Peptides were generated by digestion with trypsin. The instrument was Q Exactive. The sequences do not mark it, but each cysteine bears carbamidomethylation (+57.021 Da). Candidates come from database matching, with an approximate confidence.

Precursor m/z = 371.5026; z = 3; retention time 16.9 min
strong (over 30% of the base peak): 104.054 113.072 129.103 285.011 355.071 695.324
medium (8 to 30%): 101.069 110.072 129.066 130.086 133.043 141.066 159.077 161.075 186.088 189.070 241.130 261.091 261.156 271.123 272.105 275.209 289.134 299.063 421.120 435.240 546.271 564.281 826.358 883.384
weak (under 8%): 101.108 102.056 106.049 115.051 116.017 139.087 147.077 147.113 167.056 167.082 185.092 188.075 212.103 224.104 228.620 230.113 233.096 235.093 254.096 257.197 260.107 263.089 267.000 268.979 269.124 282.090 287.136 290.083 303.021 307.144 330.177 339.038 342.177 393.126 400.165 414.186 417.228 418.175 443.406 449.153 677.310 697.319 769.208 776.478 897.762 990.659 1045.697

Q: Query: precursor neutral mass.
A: Taking the proton mass 1.00728 off the m/z and then multiplying by 3 gives 1111.486 Da.

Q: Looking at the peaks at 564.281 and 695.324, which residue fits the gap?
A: Gap: 131.043 | Match: methionine (M) | Residue mass: 131.040

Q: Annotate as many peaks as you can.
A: y1 at 147.11 | y2 at 275.21 | y3 at 435.24 | y4 at 564.28 | y5 at 695.32 | y6 at 826.36 | y7 at 883.38 | b2 at 159.08 | b3 at 230.11 | b4 at 287.14 | b5 at 418.18 | y1-H2O at 129.10 | y1-NH3 at 130.09 | y2-H2O at 257.20 | y3-H2O at 417.23 | y4-H2O at 546.27 | y5-H2O at 677.31 | b2-H2O at 141.07 | b3-H2O at 212.10 | b4-H2O at 269.12 | b5-H2O at 400.17 | int(GAG) at 186.09 | int(AGM) at 260.11 | int(MEC) at 421.12 | int(GMME) at 449.15 | immonium K at 101.11 | immonium E at 102.06 | immonium M at 104.05 | immonium C(cam) at 133.04

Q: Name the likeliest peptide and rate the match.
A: TGAGMMECKK [99%]

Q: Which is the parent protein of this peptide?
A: Elongation factor Ts (tsf, A0A0B7GS02, Treponema phagedenis), residues 15 to 24; it is shared, with other genes numbering 4.